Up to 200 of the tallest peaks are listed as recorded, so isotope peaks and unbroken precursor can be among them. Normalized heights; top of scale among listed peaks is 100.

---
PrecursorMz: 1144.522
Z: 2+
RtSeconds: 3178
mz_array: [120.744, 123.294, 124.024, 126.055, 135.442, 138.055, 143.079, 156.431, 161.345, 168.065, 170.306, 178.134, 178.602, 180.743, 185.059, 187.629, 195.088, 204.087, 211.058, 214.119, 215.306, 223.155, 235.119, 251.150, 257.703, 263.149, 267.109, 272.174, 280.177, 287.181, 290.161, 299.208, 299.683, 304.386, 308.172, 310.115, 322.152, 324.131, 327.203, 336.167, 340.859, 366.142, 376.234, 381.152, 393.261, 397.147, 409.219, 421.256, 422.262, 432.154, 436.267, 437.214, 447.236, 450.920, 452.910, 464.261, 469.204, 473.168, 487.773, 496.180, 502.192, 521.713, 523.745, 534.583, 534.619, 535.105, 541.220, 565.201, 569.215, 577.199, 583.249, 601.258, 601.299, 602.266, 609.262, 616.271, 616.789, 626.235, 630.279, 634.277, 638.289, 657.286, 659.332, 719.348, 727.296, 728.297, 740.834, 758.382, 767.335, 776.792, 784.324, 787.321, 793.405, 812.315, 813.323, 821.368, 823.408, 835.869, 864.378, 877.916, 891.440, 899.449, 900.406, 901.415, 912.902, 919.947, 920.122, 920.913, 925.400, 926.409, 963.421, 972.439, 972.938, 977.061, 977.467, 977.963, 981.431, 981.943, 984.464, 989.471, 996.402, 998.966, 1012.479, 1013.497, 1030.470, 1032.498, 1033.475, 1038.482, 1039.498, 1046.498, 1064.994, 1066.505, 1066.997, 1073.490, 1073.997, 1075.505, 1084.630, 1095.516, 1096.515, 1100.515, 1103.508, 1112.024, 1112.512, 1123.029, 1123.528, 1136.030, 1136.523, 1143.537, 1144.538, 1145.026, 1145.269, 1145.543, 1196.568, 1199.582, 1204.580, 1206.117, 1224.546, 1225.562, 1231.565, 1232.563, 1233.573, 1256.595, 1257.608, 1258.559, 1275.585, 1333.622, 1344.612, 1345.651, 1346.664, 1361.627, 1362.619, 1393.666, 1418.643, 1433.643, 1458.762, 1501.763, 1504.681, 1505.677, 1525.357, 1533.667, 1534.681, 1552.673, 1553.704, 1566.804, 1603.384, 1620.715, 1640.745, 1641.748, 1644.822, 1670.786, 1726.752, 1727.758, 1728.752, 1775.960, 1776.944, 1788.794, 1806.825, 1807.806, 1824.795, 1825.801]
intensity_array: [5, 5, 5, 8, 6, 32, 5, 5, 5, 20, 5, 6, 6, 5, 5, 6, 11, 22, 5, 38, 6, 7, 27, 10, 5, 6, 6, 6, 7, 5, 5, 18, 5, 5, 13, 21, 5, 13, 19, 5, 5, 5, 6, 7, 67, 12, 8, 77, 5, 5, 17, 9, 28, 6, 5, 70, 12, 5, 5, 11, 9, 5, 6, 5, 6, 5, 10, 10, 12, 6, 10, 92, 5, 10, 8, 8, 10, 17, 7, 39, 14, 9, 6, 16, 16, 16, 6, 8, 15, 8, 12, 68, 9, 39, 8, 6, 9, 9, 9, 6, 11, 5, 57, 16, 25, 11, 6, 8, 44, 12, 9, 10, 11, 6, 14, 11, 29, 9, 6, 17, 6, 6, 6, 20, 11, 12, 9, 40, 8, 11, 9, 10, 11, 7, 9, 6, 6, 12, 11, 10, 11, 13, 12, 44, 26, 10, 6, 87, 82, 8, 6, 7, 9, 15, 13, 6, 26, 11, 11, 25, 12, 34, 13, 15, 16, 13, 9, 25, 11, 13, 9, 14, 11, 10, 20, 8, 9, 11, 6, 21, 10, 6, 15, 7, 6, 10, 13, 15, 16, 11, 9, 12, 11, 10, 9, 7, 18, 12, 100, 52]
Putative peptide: [Carbamyl]-LGIHPSSC[Carbamidomethyl]HGWILGEHGDSSV (strong)
Mods: carbamylation on the N-terminus and carbamidomethylation on C8
Chemical formula: C98H146N30O32S
Cleavages seen: 15 of 20
Protein: L-lactate dehydrogenase B chain (LDHB, P07195)
Position in protein: 179-199
Protein's organism: Homo sapiens
Neutral mass: 2287.029 Da
What each peak is:
* 601.258 = y6
* 787.321 = y8
* 900.406 = y9
* 1013.497 = y10
* 1199.582 = y11
* 1256.595 = y12
* 1393.666 = y13
* 1553.704 = y14
* 1640.745 = y15
* 1727.758 = y16
* 864.378 = y16 2+
* 1824.795 = y17
* 912.902 = y17 2+
* 981.431 = y18 2+
* 1066.505 = y20 2+
* 214.119 = b2
* 327.203 = b3
* 464.261 = b4
* 1275.585 = b11
* 638.289 = b11 2+
* 1501.763 = b13
* 998.966 = b18 2+
* 583.249 = y6-H2O
* 972.439 = y18-H2O 2+
* 1806.825 = b16-H2O
* 1033.475 = b19-H2O 2+
* 299.208 = a3
* 436.267 = a4
* 1136.030 = parent-NH3 2+
* 1144.538 = parent 2+
* 308.172 = internal-GIH
* 310.115 = internal-HGD
* 322.152 = internal-HPS
* 324.131 = internal-GEH
* 381.152 = internal-GEHG
* 397.147 = internal-HGDS
* 432.154 = internal-PSSC[Carbamidomethyl]
* 437.214 = internal-LGEH
* 569.215 = internal-PSSC[Carbamidomethyl]H
* 626.235 = internal-PSSC[Carbamidomethyl]HG
* 602.266 = y6 isotope
* 901.415 = y9 isotope
* 972.938 = y18-H2O 2+ isotope
* 1066.997 = y20 2+ isotope
* 1136.523 = parent-NH3 2+ isotope
* 1257.608 = y12 isotope
* 1641.748 = y15 isotope
* 1728.752 = y16 isotope
* 1825.801 = y17 isotope

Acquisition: Sample organism: Homo sapiens. Sample details: clinical group: histologically normal; time: adult; material: monocytes; extract: basic reversed-phase peptide fractionation; method: basic reversed-phase fractionation, LTQ Orbitrap Elite; fraction: 23. Which fragmentation method? HCD.